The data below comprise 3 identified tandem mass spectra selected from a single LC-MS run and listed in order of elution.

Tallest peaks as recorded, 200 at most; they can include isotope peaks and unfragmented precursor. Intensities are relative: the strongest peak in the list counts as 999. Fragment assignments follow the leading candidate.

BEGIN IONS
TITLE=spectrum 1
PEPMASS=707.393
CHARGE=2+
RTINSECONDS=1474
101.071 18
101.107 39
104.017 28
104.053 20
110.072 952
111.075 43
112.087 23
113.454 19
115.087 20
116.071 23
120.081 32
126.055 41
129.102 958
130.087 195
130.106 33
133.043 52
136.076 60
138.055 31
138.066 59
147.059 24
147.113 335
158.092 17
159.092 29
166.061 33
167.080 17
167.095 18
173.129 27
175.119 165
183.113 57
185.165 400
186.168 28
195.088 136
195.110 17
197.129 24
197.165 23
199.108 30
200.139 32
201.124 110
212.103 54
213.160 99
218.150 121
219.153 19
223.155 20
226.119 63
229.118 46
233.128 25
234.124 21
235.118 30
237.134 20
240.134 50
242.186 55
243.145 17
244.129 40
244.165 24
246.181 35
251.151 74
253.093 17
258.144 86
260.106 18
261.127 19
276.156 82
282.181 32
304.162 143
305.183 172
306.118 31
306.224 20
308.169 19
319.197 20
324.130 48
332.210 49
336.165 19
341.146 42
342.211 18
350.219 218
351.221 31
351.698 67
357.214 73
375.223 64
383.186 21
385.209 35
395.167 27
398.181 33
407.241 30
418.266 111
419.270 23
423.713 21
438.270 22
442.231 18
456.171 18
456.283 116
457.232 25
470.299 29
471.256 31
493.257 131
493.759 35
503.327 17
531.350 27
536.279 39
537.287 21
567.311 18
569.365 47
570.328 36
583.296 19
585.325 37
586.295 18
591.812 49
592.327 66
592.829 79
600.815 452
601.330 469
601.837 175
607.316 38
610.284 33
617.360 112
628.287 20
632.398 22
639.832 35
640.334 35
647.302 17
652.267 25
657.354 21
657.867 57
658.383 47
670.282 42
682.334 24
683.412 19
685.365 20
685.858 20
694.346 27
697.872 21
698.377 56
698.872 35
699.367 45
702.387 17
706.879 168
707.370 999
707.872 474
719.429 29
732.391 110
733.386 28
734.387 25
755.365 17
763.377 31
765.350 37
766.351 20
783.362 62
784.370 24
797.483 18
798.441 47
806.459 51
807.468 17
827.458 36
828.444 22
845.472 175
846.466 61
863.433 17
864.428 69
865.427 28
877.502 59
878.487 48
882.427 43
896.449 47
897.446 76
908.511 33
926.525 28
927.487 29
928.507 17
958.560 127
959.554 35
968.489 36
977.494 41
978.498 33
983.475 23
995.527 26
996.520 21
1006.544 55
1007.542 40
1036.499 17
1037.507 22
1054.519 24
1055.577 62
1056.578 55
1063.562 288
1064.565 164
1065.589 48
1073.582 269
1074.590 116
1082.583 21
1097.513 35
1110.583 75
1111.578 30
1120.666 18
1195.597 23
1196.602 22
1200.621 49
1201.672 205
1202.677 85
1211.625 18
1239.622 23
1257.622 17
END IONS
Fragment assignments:
ion	m/z
y1 +K	147.113
y2 +A	218.150
y3 +S	305.183
y4 +L	418.266
y5 +I	531.350
y6 +T	632.398
y7 +S	719.429
y8 +S	806.459
y9 +A	877.502
y10 +E	1006.544
y11 +G	1063.562
y12 +H	1200.621
y12^2	600.815
y13^2 +L	657.354
b2 +VL	213.160
b3 +H	350.219
b4 +G	407.241
b5 +E	536.279
b6 +A	607.316
b7 +S	694.346
b9 +ST	882.427
b10 +I	995.527
y1-H2O	129.102
y1-NH3	130.087
y2-H2O	200.139
y2-NH3	201.124
y7-NH3^2	351.698
y12-H2O^2	591.812
b3-H2O	332.210
b8-H2O	763.377
b9-H2O	864.428
b10-H2O	977.494
a2	185.165
p-NH3^2	698.377
internal HG	195.088
internal LH-CO	223.155
internal LH	251.151
internal HGE-H2O	306.118
internal LHG	308.169
internal HGE	324.130
internal HGEA	395.167
imm. K	101.107
imm. H	110.072
imm. H isotope	111.075
y1-H2O isotope	130.106
a2 isotope	186.168
y2 isotope	219.153
b3 isotope	351.221
y4 isotope	419.270
b5 isotope	537.287
y8 isotope	807.468
b9-H2O isotope	865.427
b10-H2O isotope	978.498
y10 isotope	1007.542
y11 isotope	1064.565
First choice: VLHGEASSTILSAK selected as M+1 (confidence 0.99)

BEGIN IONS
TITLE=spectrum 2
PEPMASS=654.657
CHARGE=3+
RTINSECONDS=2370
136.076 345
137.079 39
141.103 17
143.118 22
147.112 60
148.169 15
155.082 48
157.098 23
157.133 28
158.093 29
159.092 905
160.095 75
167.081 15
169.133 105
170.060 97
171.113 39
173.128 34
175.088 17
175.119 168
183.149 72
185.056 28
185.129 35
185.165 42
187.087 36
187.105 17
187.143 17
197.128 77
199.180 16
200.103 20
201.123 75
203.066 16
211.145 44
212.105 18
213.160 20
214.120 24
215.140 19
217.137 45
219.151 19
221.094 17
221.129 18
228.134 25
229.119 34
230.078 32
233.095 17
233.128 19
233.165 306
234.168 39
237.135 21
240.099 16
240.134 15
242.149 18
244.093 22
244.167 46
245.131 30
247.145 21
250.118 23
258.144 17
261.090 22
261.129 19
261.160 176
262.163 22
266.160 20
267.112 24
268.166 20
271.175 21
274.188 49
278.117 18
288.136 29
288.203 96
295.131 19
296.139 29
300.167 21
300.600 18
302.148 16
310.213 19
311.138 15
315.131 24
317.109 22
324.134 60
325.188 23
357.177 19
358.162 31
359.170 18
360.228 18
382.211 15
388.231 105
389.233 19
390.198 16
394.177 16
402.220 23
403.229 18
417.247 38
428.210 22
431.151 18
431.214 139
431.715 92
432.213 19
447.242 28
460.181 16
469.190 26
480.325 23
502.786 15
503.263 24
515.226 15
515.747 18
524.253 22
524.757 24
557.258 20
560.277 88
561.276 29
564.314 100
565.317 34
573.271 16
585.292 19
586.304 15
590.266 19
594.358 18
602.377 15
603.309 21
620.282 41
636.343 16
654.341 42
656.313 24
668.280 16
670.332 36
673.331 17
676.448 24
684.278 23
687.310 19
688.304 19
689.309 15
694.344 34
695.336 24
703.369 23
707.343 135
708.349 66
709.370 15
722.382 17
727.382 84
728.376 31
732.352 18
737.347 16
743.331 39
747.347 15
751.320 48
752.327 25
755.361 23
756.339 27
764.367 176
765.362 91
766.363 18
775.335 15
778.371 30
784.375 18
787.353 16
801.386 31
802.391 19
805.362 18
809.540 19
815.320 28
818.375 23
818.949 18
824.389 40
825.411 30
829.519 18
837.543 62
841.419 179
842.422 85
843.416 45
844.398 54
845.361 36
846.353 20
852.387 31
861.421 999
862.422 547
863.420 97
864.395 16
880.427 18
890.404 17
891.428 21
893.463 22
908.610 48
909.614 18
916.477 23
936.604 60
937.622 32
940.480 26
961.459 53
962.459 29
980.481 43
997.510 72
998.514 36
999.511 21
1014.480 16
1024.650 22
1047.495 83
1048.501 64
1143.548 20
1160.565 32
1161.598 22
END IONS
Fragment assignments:
ion	m/z
y1 +R	175.119
y2 +I	288.203
y3 +E	417.247
y4 +F	564.314
y5 +Y	727.382
y6 +N	841.419
y7 +V	940.480
y8 +G	997.510
y9 +Y	1160.565
b2 +IA	185.129
b4 +QD	428.210
b6 +LE	670.332
b7 +M	801.386
y1-NH3	158.093
y2-NH3	271.175
y5-H2O	709.370
y6-NH3	824.389
y8-NH3	980.481
y9-NH3	1143.548
a2	157.133
internal AQD	315.131
internal QDL	357.177
internal DLE	358.162
internal VNYF	524.253
imm. Y	136.076
imm. Y isotope	137.079
y4 isotope	565.317
b7 isotope	802.391
y6 isotope	842.422
y8 isotope	998.514
y8 2nd isotope	999.511
First choice: IAQDLEMYGVNYFEIR selected as M+1 (confidence 0.99)

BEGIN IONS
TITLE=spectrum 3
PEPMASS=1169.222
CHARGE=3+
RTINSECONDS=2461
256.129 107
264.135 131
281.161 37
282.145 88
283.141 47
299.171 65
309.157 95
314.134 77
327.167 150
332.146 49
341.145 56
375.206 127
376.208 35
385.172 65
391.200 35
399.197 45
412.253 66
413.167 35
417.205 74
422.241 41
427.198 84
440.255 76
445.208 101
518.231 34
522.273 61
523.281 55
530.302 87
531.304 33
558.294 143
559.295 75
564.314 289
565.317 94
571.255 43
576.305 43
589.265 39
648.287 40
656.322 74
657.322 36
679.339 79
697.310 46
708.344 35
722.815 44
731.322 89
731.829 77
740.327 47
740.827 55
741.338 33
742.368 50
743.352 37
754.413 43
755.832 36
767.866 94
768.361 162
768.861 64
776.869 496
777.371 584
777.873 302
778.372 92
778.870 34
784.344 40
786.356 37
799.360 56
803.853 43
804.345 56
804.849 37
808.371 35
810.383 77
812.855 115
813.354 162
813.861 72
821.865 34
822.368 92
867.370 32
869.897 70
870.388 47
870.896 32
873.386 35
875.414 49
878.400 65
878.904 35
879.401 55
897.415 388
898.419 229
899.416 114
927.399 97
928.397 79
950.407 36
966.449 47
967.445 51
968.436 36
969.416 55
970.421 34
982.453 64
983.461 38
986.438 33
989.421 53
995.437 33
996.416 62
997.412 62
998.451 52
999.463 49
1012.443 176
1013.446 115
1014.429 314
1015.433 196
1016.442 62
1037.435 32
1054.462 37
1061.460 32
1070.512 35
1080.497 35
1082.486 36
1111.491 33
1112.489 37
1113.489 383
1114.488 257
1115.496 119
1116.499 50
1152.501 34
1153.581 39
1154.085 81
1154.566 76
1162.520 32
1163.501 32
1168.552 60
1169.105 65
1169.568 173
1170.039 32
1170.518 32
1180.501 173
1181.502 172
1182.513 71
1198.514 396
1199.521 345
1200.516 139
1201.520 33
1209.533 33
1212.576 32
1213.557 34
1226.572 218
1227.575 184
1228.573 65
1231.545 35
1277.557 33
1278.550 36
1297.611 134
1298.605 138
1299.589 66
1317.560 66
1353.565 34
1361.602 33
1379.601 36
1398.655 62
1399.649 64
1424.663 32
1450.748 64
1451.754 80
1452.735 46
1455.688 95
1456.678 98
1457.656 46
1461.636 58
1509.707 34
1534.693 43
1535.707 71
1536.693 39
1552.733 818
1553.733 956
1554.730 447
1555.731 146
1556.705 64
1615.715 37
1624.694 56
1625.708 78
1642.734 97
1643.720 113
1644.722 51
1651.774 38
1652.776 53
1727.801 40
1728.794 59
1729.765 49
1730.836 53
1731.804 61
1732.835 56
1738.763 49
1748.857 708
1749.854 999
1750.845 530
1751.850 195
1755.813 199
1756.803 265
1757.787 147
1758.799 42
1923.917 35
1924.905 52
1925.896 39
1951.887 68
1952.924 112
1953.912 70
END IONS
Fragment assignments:
ion	m/z
y4	564.314
y5 +D	679.339
y6 +M	810.383
y7 +S	897.415
y8 +D	1012.443
y9 +T	1113.489
y10 +L	1226.572
y11 +A	1297.611
y12 +T	1398.655
y13 +G	1455.688
y14 +P	1552.733
y14^2	776.869
y16 +PV	1748.857
y21^2	1153.581
b3 +TET	332.146
b5 +AW	589.265
b8 +SNH	927.399
b9 +S	1014.429
b10 +P	1111.491
b11 +S	1198.514
b12^2 +P	648.287
b14^2 +PS	740.327
b15^2 +Y	821.865
b16 +I	1755.813
b16^2	878.400
y14-NH3	1535.707
y14-H2O^2	767.866
y14-NH3^2	768.361
y16-H2O	1730.836
b3-H2O	314.134
b4-H2O	385.172
b5-H2O	571.255
b9-H2O	996.416
b11-H2O	1180.501
b12-H2O	1277.557
b12-NH3	1278.550
b14-H2O	1461.636
b14-H2O^2	731.322
b15-H2O	1624.694
b15-H2O^2	812.855
b15-NH3^2	813.354
b16-NH3	1738.763
b16-NH3^2	869.897
a9	986.438
a11	1170.518
a16	1727.801
p^3	1168.552
internal PGT	256.129
internal PSP-H2O	264.135
internal PSP	282.145
internal PGTA	327.167
internal PPSY	445.208
internal PPSYI	558.294
internal PPSYI isotope	559.295
y4 isotope	565.317
b14-H2O^2 isotope	731.829
b14^2 isotope	740.827
y14-NH3^2 isotope	768.861
y14^2 isotope	777.371
y14^2 2nd isotope	777.873
y14^2 3rd isotope	778.372
b15-NH3^2 isotope	813.861
b15^2 isotope	822.368
b16^2 isotope	878.904
b16^2 2nd isotope	879.401
y7 isotope	898.419
y7 2nd isotope	899.416
b8 isotope	928.397
b9-H2O isotope	997.412
y8 isotope	1013.446
b9 isotope	1015.433
b9 2nd isotope	1016.442
b10 isotope	1112.489
y9 isotope	1114.488
y9 2nd isotope	1115.496
y9 3rd isotope	1116.499
y21^2 isotope	1154.085
b11-H2O isotope	1181.502
b11-H2O 2nd isotope	1182.513
b11 isotope	1199.521
b11 2nd isotope	1200.516
b11 3rd isotope	1201.520
y10 isotope	1227.575
y10 2nd isotope	1228.573
y11 isotope	1298.605
y12 isotope	1399.649
y14 isotope	1553.733
y14 2nd isotope	1554.730
y14 3rd isotope	1555.731
b15-H2O isotope	1625.708
a16 isotope	1728.794
y16 isotope	1749.854
y16 2nd isotope	1750.845
y16 3rd isotope	1751.850
b16 isotope	1756.803
First choice: TETAWSNHSPSPPSYIPVPGTALTDSMDFLER selected as M+2 (confidence 0.99)

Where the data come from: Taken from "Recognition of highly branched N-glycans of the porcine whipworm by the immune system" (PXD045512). The biological material was derived from Trichuris suis. Protease for the digest: trypsin. What were the spectra measured on? Q Exactive.